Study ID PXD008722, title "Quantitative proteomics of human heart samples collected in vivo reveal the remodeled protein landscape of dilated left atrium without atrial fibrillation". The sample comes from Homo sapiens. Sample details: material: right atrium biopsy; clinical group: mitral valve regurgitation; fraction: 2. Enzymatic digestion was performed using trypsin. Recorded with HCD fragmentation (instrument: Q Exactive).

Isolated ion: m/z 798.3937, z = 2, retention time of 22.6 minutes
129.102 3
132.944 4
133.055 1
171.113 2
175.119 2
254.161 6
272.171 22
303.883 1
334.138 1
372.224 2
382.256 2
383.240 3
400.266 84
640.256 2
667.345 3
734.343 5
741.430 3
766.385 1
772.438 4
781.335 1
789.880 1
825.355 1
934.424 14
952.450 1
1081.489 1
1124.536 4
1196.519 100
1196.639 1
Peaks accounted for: 400.266 y3 +PRK, 667.345 y11²⁺, 334.138 b3 +FDA, 766.385 b6 +IYR, 952.450 b8 +GE, 1081.489 b9 +E, 1196.519 b10 +D, 129.102 y1-H2O, 382.256 y3-H2O, 383.240 y3-NH3, 789.880 precursor-NH3²⁺, 254.161 internal PR
Likeliest peptide: FDAIYRGEEDPRK, probability 0.99
Modified residues: none
Formula: C70H106N20O23
Theoretical neutral mass: 1594.7740 Da
Share of listed intensity explained: 74%
Order not fixed by the main ion series: F1-D2, I4-R6, G7-E8, P11-K13